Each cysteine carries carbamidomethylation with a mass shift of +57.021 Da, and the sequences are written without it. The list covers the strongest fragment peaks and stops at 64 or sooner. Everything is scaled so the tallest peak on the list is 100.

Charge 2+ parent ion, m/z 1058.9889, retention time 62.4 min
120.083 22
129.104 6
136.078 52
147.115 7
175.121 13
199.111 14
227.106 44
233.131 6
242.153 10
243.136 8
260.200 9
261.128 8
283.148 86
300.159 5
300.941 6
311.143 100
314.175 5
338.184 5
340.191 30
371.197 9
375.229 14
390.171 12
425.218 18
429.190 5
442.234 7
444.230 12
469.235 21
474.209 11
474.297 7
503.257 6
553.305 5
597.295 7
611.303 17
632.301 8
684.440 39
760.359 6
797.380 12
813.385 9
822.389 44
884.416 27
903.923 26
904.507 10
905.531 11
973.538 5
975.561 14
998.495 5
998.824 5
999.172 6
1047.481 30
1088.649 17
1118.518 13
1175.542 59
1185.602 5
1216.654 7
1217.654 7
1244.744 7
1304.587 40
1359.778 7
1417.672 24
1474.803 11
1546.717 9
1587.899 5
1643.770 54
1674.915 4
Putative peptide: YFYPELEGAYSWWSYR
P(correct): 0.99
Modifications: none
Elemental formula: C105H129N21O27
Calculated mass: 2115.9367 Da
Precursor mass error: +12.5 ppm
Explained intensity: 76%
Backbone bonds with an ion: 14 of 15
Taxon: Carnobacterium maltaromaticum
Residues the ladder does not order: Y1-F2
Fragment matches: {"imm. F": 120.083, "imm. Y": 136.078, "y1+": 175.121, "internal PE-CO": 199.111, "internal PE": 227.106, "internal YP-CO": 233.131, "internal EL": 243.136, "internal YP": 261.128, "a2+": 283.148, "internal LEG": 300.159, "b2+": 311.143, "y2+": 338.184, "internal PEL": 340.191, "internal LEGA": 371.197, "internal YPE": 390.171, "y3+": 425.218, "internal PELE": 469.235, "b3+": 474.209, "internal YPEL": 503.257, "internal PELEGA": 597.295, "y4+": 611.303, "y5+": 797.380, "b6+": 813.385, "y13++": 822.389, "y6+": 884.416, "y14++": 903.923, "y7+": 1047.481, "y8+": 1118.518, "y9+": 1175.542, "y10+": 1304.587, "y11+": 1417.672, "y12+": 1546.717, "y13+": 1643.770}

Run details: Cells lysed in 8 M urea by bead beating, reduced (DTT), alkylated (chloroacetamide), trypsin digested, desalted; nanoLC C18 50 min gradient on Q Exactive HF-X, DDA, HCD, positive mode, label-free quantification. Enzyme: trypsin. The peptide ions were fragmented by HCD; the mass spectrometer was Q Exactive HF-X.